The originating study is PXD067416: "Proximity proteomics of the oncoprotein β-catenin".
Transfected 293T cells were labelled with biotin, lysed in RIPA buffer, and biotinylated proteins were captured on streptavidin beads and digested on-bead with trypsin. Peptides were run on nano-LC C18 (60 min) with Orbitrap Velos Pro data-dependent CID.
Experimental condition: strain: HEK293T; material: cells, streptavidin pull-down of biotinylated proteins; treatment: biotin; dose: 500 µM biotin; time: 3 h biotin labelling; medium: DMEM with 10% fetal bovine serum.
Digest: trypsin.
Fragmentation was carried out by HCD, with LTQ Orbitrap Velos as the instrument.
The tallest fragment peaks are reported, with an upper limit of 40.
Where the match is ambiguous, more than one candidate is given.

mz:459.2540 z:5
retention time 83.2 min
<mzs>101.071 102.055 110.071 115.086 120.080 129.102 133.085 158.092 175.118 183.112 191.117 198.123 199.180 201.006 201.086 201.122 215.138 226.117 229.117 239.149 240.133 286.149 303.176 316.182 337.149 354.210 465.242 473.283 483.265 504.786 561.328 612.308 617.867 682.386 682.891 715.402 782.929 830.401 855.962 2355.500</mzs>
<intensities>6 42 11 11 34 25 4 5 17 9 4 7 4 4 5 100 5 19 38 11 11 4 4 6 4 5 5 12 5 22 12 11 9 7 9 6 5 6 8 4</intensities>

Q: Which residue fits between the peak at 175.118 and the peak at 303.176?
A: The match is glutamine (Q): gap 128.058, residue mass 128.059.

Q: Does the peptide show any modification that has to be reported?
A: No modifications to list.

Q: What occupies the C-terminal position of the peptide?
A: Arginine (R).

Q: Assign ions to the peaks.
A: 175.118 = y1; 303.176 = y2; 473.283 = y4; 715.402 = y6; 504.786 = y8++; 561.328 = y9++; 617.867 = y10++; 682.386 = y11++; 855.962 = y14++; 229.117 = b2; 465.242 = b8++; 158.092 = y1-NH3; 286.149 = y2-NH3; 201.122 = a2; 198.123 = int(PQ-CO); 201.086 = int(AE); 226.117 = int(PQ); 354.210 = int(PQK); 101.071 = Imm-Q; 102.055 = Imm-E; 110.071 = Imm-H; 120.080 = Imm-F; 682.891 = y11++ 13C

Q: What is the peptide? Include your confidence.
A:
1. VEPQKFAEELIHRLEAVQR	0.99